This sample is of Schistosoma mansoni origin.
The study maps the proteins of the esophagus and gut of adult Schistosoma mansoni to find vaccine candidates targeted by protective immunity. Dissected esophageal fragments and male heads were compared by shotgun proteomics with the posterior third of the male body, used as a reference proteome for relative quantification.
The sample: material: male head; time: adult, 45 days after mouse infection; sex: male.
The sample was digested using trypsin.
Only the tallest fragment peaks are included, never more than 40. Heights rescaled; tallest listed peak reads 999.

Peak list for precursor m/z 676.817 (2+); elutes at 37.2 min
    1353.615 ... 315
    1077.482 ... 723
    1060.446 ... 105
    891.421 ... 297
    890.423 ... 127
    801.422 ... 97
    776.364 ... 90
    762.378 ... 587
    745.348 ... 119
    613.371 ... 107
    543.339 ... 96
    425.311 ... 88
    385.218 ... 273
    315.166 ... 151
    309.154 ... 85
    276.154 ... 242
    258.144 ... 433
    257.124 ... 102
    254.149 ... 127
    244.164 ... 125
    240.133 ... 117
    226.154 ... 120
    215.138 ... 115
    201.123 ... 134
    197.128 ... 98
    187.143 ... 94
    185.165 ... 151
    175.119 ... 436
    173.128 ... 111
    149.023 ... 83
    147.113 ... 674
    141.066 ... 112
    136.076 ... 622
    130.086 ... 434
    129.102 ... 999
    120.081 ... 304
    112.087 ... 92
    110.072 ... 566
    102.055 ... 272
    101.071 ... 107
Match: RLDVYDEADEK (near certain, 99%)
Formula: C57H89N15O23
Bonds covered: 5 of 10
Protein match: NADH dehydrogenase [ubiquinone] 1 alpha subcomplex assembly factor 3 (G4VCG3)
Species: Schistosoma mansoni
Order taken from the database: R1-D3, V4-D6, A8-D9
Fragment annotation:
mz,ion
129.102,y(1)-H2O
1077.482,b(9)
147.113,y(1)
136.076,Imm-Y
762.378,b(6)
130.086,y(1)-NH3
258.144,y(2)-H2O
891.421,b(7)
385.218,b(3)
102.055,Imm-E
276.154,y(2)
745.348,b(6)-NH3
1060.446,b(9)-NH3
112.087,Imm-R-NH3